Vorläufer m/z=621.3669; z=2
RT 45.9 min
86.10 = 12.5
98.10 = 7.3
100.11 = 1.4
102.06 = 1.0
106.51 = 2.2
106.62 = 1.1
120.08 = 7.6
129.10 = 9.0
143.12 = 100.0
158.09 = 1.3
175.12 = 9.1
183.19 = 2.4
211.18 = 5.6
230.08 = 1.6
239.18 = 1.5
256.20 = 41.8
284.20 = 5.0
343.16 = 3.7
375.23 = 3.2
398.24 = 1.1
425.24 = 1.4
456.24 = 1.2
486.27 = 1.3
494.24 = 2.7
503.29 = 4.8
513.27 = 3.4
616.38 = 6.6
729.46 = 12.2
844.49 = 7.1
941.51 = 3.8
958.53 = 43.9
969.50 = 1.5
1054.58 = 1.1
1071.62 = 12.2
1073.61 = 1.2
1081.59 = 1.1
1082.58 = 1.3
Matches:
  (+57.02)-IINDLLQSLR, 80%
  none of these, 20%
Assigned peaks: {"175.12": "y1", "375.23": "y3", "503.29": "y4", "616.38": "y5", "729.46": "y6", "844.49": "y7", "958.53": "y8", "1071.62": "y9", "284.20": "b2", "398.24": "b3", "513.27": "b4", "158.09": "y1-NH3", "486.27": "y4-NH3", "941.51": "y8-NH3", "1054.58": "y9-NH3", "143.12": "a1", "256.20": "a2", "230.08": "int(ND)", "343.16": "int(IND)", "456.24": "int(INDL)", "86.10": "Imm-L/I"}

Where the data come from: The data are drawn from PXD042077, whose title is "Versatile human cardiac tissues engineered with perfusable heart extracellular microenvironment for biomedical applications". Organism of origin: Sus scrofa domesticus. Decellularized porcine heart extracellular matrix (HEM) hydrogel, used as a scaffold for engineered human cardiac tissues, was profiled by bottom-up proteomics. The design tests reproducibility across production batches from one donor (A#1–A#3) and across different donor hearts (A, B, C). Sample conditions: material: decellularized heart extracellular matrix hydrogel. The peptides come from proteins digested with trypsin. Spectra were recorded on Q Exactive HF using HCD fragmentation.